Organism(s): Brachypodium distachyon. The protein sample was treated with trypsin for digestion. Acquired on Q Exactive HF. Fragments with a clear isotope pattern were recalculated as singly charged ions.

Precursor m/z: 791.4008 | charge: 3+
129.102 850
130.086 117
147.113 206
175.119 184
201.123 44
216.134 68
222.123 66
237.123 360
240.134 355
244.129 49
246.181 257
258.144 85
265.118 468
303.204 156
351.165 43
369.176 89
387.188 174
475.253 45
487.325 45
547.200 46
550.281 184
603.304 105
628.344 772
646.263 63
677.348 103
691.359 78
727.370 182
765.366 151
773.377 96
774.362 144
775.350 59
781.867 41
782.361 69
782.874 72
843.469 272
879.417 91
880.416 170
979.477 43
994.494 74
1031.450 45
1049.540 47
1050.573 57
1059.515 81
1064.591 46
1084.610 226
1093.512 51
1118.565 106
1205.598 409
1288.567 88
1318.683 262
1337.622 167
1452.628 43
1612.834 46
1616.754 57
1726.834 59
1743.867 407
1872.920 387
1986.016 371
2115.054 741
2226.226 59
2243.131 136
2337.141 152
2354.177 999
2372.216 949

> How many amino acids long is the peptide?
Residues: 19.

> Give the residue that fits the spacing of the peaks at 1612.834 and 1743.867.
Observed difference: 131.033. Matching residue: methionine (M). Residue mass: 131.040.

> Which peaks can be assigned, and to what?
y1	175.119
y5	628.344
y7	843.469
y9	1084.610
y13	1612.834
y14	1743.867
y15	1872.920
y16	1986.016
y17	2115.054
y18	2243.131
b2	258.144
b3	387.188
b10	1288.567
b12(2+)	765.366
b13	1616.754
b2-18	240.134
b3-18	369.176
b14-18	1726.834

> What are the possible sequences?
EKELEMQREDLQSKPENIR
Est. probability: 99%
Other contenders: nothing close

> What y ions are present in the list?
y1, y5, y7, y9, y13, y14, y15, y16, y17 and y18.